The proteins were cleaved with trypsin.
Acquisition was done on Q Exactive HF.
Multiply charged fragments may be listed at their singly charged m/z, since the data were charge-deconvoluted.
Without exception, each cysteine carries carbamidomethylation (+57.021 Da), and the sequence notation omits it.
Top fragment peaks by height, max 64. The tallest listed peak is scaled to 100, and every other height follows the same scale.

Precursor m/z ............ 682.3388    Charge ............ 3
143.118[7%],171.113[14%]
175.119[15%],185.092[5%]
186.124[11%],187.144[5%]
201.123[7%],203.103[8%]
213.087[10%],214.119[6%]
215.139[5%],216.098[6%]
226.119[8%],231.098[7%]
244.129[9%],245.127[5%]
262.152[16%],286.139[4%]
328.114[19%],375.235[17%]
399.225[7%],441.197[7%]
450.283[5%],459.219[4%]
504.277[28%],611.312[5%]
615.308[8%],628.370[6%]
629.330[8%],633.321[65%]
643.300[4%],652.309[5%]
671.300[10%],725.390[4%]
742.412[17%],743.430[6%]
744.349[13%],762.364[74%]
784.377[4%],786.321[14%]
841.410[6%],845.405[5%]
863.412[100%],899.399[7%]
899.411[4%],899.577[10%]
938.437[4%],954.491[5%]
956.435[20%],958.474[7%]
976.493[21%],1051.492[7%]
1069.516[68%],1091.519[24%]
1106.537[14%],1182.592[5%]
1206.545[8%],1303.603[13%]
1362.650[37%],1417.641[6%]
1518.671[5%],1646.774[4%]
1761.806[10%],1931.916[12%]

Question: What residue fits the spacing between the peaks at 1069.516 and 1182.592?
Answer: For a gap of 113.076, the match is leucine or isoleucine (L/I), with residue mass 113.084.

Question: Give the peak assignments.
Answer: 863.412 y7, 762.364 y6, 1069.516 b10, 633.321 y5, 504.277 y4, 1091.519 y9, 976.493 y8, 328.114 int PDD, 742.412 b7, 375.235 y3, 262.152 y2, 175.119 y1, 171.113 b2, 1303.603 y11, 744.349 y6-H2O, 1931.916 y17, 1761.806 y15, 213.087 int PD, 244.129 y4-NH3(2+), 615.308 y5-H2O, 203.103 int TE-CO, 1206.545 y10, 143.118 a2, 201.123 int IS, 399.225 b4, 441.197 int PDDL, 231.098 int TE, 958.474 y8-H2O, 1417.641 y12, 628.370 b6, 216.098 int TN, 954.491 b9, 845.405 y7-H2O, 185.092 int PD-CO, 187.144 int LT-CO, 245.127 y2-NH3, 652.309 y11(2+), 215.139 int LT, 1182.592 b11, 1646.774 y14, 286.139 int GID, 725.390 b7-NH3, 643.300 y11-H2O(2+), 459.219 int DKTN

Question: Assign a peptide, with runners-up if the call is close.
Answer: LGIDKTNPDDLTEEEISR (99%)

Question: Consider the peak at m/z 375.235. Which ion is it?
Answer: m/z 375.235 = y3; the last 3 residues (ISR), charge 1+.

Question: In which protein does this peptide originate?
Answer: C-1-tetrahydrofolate synthase, cytoplasmic (VDGE_01520, A0A444RVC0), residues 581 to 598; number of other genes with the same peptide: 1.